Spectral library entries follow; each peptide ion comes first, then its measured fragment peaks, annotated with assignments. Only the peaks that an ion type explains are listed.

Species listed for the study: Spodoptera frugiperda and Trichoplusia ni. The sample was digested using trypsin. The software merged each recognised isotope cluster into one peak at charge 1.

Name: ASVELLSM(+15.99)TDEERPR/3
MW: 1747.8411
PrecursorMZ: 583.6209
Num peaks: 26
131.082 208 a2
141.066 83 b2-H2O
159.077 260 b2
175.119 304 y1
240.134 446 b3-H2O
258.146 115 b3
272.173 265 y2
316.150 100 int SVE
342.203 102 int VEL
387.190 88 b4
428.275 137 y3
557.318 183 y4
686.359 550 y5
801.388 86 y6
885.406 114 y7-NH3
902.435 123 y7
1049.474 100 y8
1072.504 820 y9-CH4SO
1136.502 445 y9
1185.589 892 y10-CH4SO
1249.586 414 y10
1298.671 999 y11-CH4SO
1362.671 449 y11
1427.713 976 y12-CH4SO
1491.712 418 y12
1526.782 279 y13-CH4SO
Confidence: high

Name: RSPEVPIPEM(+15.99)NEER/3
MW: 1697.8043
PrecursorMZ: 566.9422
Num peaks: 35
112.087 10 immonium R-NH3
157.108 10 y1-H2O
158.092 13 y1-NH3
175.119 114 y1
183.149 114 int PI-CO
185.092 14 int SP
199.107 87 int PE-CO
211.144 18 int PI
227.101 76 int PE
235.621 13 b4++
244.140 17 b2
304.161 100 y2
374.139 17 int PEM(+15.99)
433.205 12 y3
442.241 36 a4
453.210 20 b4-NH3
470.236 439 b4
530.220 14 y4-NH3
541.309 140 a5
547.247 45 y4
552.283 14 b5-NH3
569.304 999 b5
630.284 130 y5-CH4SO
638.363 20 a6
666.357 94 b6
694.279 76 y5
751.446 336 a7
759.325 103 y6-CH4SO
779.440 142 b7
823.323 69 y6
856.379 685 y7-CH4SO
903.352 11 y7-NH3
920.377 542 y7
969.465 12 y8-CH4SO
1066.515 19 y9-CH4SO
Confidence: high

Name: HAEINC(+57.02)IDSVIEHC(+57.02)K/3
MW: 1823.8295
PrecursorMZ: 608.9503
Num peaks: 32
110.072 974 immonium H
129.103 370 y1-H2O
133.043 560 immonium C(cam)
147.113 136 y1
159.113 674 int SV-CO
181.109 110 a2
187.108 278 int SV
201.123 119 int ID-CO
209.104 456 b2
215.139 462 int EI-CO
225.123 101 int EI-H2O
226.118 94 b4++
229.118 89 int ID
243.134 222 int EI
267.109 243 int EH
298.097 247 int HC(+57.02)
307.144 525 y2
320.136 170 b3-H2O
338.146 315 b3
380.194 151 int IEH
444.201 564 y3
451.230 413 b4
555.236 165 y4-H2O
565.274 999 b5
573.245 308 y4
686.329 524 y5
725.303 929 b6
785.398 112 y6
872.432 272 y7
953.415 94 b8
987.457 505 y8
1022.433 101 b9-H2O
Confidence: high

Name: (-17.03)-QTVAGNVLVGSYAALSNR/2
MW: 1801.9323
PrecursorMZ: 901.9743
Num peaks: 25
136.076 55 immonium Y
175.119 372 y1
185.128 69 int AL
213.087 62 b2
243.110 252 int AGN
271.139 89 int GNV
294.145 209 b3-H2O
312.155 266 b3
342.177 73 int VAGN
355.196 65 a4
376.193 212 y3
383.192 415 b4
440.215 164 b5
489.278 92 y4
554.256 247 b6
560.318 93 y5
631.354 110 y6
653.325 999 b7
766.410 63 b8
794.417 92 y7
881.449 120 y8
938.469 940 y9
1037.537 537 y10
1150.621 635 y11
1249.691 112 y12
Confidence: high

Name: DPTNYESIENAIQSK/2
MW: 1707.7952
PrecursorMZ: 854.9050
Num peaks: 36
129.103 699 y1-H2O
130.087 285 y1-NH3
136.076 999 immonium Y
147.113 536 y1
171.113 356 int PT-CO
185.092 970 a2
198.087 229 int TN-H2O
199.108 298 int PT
213.087 765 b2
216.098 469 int TN
216.133 176 y2-H2O
234.145 796 y2
242.150 179 int IQ
244.093 212 int EN
250.119 244 int NY-CO
278.114 454 int NY
296.124 780 b3-H2O
313.154 209 int PTN
314.133 981 b3
344.193 530 y3-H2O
345.176 709 y3-NH3
362.204 780 y3
410.166 450 b4-H2O
411.148 260 b4-NH3
428.181 347 b4
475.288 559 y4
546.328 301 y5
563.245 188 a5
591.240 427 b5
660.369 529 y6
789.413 513 y7
989.529 893 y9
1100.553 232 y10-H2O
1118.569 851 y10
1281.636 521 y11
1395.669 307 y12
Confidence: high

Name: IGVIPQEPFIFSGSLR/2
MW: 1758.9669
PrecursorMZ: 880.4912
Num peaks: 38
120.081 105 immonium F
171.113 146 b2
173.129 16 int SL-CO
175.119 59 y1
183.149 18 int IP-CO
198.124 50 int PQ-CO
201.124 15 int SL
211.144 23 int IP
226.119 263 int PQ
240.135 20 int GSL-H2O
242.187 23 a3
245.128 24 int PF
258.108 31 int QE
258.145 69 int GSL
270.181 516 b3
355.161 273 int PQE
355.270 77 a4
358.212 15 y3-NH3
367.234 16 int GVIP
383.265 18 b4
432.257 24 y4
468.244 27 int IPQE
512.290 15 y9++
519.285 63 y5
599.282 14 int PQEPF
666.358 104 y6
712.366 15 int PQEPFI
779.441 40 y7
926.508 27 y8
1006.536 24 y9-NH3
1023.562 629 y9
1134.593 25 y10-H2O
1152.606 190 y10
1262.647 16 y11-H2O
1263.638 35 y11-NH3
1280.663 62 y11
1360.693 66 y12-NH3
1377.716 999 y12
Confidence: high